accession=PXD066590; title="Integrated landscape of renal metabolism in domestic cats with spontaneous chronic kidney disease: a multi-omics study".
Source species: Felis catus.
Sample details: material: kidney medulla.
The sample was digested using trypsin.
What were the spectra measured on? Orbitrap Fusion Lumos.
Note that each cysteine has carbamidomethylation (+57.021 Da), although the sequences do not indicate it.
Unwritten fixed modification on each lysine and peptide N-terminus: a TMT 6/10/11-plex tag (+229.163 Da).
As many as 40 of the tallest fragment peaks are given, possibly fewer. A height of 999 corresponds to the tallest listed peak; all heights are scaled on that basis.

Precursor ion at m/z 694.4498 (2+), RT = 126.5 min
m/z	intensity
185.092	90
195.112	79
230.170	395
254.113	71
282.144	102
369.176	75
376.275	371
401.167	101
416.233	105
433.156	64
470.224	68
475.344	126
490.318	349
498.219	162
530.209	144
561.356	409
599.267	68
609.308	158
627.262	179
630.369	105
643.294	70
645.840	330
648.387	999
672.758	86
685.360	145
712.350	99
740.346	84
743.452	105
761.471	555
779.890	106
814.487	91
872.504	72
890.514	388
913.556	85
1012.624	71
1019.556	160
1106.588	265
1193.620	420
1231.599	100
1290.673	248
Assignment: ADTLLAVVK
Certainty: 0.90
Close rivals: none found
PTMs: only the fixed ones; Elemental formula: C58[13C]8H116N12[15N]2O17; Measured neutral mass: 1386.885 Da
Marked peaks: 230.170 = tag ion | 376.275 = y1 | 416.233 = b2 | 475.344 = y2 | 630.369 = b4 | 743.452 = b5 | 814.487 = b6 | 913.556 = b7 | 1012.624 = b8